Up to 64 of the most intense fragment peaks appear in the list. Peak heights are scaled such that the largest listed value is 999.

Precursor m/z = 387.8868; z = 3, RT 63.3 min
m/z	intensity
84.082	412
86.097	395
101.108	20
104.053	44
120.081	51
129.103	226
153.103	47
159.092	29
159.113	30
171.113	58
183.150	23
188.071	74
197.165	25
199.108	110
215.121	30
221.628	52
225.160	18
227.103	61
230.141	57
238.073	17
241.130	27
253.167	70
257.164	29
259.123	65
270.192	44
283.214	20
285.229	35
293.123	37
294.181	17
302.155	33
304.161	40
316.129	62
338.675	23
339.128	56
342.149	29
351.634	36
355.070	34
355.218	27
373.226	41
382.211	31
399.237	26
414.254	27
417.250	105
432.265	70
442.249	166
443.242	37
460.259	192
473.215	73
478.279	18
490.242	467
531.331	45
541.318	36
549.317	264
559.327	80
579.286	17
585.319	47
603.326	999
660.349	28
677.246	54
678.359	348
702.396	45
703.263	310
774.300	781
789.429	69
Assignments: 490.242: y3 +REW; 603.326: y4 +I; 702.396: y5 +V; 789.429: y6 +S; 373.226: b3 +KIM; 460.259: b4 +S; 559.327: b5 +V; 316.129: y2-H2O; 473.215: y3-NH3; 585.319: y4-H2O; 225.160: b2-NH3; 355.218: b3-H2O; 442.249: b4-H2O; 221.628: b4-H2O++; 541.318: b5-H2O; 101.108: a1; 432.265: a4; 531.331: a5; 382.211: precursor-NH3+++; 270.192: int IR; 399.237: int IRE; 84.082: imm(K-NH3); 86.097: imm(L/I); 104.053: imm(M); 159.092: imm(W)
Top candidate: KIMSVIREW (prob. 99%)
PTMs: none
Elemental formula: C53H88N14O13S
Share of listed intensity explained: 51%
Bonds covered: 4 of 8
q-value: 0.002
Stretches of unproven order: K1-M3, R7-W9

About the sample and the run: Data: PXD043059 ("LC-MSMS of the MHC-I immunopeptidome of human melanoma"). Organism(s): Homo sapiens. Experimental condition: extract: MHC class I immunoprecipitated peptides. There was no protease digestion in this experiment. For these measurements the instrument was orbitrap.